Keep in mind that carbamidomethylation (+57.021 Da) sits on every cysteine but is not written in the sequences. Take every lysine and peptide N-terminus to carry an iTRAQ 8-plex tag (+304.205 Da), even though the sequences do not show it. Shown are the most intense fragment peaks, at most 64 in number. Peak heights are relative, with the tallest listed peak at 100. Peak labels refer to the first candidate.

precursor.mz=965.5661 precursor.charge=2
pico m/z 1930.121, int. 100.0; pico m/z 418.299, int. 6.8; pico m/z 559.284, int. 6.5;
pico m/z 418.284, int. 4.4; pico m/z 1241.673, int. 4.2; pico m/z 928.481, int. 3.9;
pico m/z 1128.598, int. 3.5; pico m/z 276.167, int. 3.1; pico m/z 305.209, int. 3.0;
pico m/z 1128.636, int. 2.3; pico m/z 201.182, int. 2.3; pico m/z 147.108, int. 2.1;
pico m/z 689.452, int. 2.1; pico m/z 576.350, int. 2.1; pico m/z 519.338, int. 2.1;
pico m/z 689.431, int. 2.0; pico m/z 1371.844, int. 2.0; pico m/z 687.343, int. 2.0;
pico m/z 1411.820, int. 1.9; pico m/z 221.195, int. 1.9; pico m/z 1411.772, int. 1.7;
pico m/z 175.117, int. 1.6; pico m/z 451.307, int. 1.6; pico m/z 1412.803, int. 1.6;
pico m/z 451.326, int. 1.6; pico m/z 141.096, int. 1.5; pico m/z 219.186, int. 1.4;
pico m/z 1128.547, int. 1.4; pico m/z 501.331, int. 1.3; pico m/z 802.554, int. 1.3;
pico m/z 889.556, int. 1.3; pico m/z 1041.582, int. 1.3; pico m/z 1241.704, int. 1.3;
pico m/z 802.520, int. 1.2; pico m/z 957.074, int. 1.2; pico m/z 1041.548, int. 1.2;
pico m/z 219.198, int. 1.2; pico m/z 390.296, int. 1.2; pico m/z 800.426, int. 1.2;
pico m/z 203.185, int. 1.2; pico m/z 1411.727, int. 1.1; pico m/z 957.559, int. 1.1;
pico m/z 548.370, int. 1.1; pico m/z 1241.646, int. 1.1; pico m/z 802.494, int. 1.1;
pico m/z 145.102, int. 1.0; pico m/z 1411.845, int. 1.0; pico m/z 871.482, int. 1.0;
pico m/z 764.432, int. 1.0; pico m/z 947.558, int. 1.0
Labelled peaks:
175.117	y1
276.167	y2
559.284	y5
687.343	y6
800.426	y7
928.481	y9
1041.582	y10
1128.598	y11
1241.673	y12
1411.772	y14
418.299	b1
519.338	b2
689.452	b4
802.520	b5
889.556	b6
1371.844	b11
501.331	b2-H2O
390.296	a1
548.370	a3
1930.121	precursor
305.209	intact tag
Best hit: LTGILSLGALQPGETR (99%)
Modifications: only the fixed ones; Formula: C78[13C]7H148N23[15N]O26; Precursor mass error: -1.3 ppm; Intensity explained: 77%; Bond coverage: 11 of 15; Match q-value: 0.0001; Observed mass: 1929.118 Da; Order not fixed by the main ion series: G3-I4, G8-A9, P12-E14

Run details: Species: Arachis hypogaea. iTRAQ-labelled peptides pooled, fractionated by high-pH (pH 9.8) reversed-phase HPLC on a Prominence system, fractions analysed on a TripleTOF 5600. Sample conditions: run type: fraction series; material: shell; extract: high-pH reversed-phase peptide fraction; itraq channels: mixed treatment conditions. Enzyme used for proteolysis: trypsin. These spectra were measured on TripleTOF 5600.